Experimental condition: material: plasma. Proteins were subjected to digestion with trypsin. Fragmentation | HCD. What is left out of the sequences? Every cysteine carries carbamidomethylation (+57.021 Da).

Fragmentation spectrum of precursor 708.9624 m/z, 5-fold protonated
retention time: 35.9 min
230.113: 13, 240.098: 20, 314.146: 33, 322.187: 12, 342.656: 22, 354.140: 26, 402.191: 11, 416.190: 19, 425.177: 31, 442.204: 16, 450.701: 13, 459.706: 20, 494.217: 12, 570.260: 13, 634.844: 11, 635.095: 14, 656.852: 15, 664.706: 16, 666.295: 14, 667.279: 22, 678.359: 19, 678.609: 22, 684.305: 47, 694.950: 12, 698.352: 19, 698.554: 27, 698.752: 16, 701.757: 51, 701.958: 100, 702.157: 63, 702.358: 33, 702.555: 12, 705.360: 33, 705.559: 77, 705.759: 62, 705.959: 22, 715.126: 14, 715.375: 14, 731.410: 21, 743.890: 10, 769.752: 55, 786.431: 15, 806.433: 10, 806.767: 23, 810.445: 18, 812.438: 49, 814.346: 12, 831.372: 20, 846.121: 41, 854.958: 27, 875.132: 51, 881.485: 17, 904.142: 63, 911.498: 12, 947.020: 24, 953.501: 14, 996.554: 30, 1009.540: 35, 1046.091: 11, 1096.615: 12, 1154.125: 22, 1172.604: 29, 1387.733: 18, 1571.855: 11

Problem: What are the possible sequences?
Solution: QQNAQGGFSSTQDTVVALHALSKYGAATFTRTGK
Confidence: 0.99
Other possibilities: none

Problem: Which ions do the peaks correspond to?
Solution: y7 at 810.45, y8 at 881.49, y10 at 1009.54, y11 at 1172.60, y13 at 1387.73, y15 at 1571.86, y15^2 at 786.43, y16^2 at 854.96, y17^2 at 911.50, y18^2 at 947.02, y19^2 at 996.55, y19^3 at 664.71, y20^2 at 1046.09, y21^2 at 1096.62, y21^3 at 731.41, y22^2 at 1154.13, y22^3 at 769.75, y23^3 at 812.44, y24^3 at 846.12, y25^3 at 875.13, y26^3 at 904.14, b4 at 442.20, b5 at 570.26, b7 at 684.31, b8 at 831.37, b2-NH3 at 240.10, b3-NH3 at 354.14, b4-NH3 at 425.18, b7-H2O at 666.30, b7-NH3 at 667.28, b8-NH3 at 814.35, parent-H2O^5 at 705.36, parent-NH3^5 at 705.56, internal-TQ at 230.11, internal-QNA at 314.15, internal-ALH at 322.19, parent-NH3^5+i at 705.76, parent-NH3^5+2i at 705.96